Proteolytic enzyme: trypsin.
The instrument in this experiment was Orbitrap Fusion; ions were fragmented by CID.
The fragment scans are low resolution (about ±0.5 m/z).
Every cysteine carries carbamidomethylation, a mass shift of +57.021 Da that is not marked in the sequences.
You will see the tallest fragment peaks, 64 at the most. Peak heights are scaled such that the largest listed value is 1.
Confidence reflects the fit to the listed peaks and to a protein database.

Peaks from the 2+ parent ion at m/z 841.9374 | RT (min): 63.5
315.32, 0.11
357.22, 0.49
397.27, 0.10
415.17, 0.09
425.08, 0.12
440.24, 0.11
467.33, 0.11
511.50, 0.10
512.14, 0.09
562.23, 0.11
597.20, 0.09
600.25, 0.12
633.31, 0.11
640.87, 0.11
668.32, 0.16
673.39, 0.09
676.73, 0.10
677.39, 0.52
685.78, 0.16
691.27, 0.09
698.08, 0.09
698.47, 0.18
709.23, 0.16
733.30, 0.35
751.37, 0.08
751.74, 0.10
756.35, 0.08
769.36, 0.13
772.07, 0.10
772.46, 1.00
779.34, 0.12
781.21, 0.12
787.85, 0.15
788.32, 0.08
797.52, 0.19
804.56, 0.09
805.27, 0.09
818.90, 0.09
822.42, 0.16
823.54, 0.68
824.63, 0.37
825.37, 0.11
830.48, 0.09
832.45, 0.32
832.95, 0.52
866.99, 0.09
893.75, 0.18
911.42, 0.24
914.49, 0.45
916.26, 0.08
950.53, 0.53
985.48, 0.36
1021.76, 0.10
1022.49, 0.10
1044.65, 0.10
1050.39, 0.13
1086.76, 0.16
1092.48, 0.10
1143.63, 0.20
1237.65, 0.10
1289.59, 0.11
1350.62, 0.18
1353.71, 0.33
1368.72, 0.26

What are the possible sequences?
LSEPIGTAAAPTQMPAK - confident

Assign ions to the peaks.
315.32 y3, 677.39 y14 2+, 698.47 b7, 751.37 b8-H2O, 769.36 b8, 772.46 y7, 822.42 b9-H2O, 832.95 precursor-H2O 2+, 911.42 b10, 914.49 y9, 985.48 y10, 1143.63 y12, 1237.65 b13, 1350.62 b14-H2O, 1353.71 y14, 1368.72 b14

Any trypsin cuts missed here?
The peptide contains none.

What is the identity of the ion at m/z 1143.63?
The ion at m/z 1143.63 is y12, corresponding to the last 12 residues (GTAAAPTQMPAK), charge 1+.

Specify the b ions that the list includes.
b7, b8, b10, b13 and b14.

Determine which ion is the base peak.
The peak at m/z 772.46 is y7: the last 7 residues (PTQMPAK), charge 1+.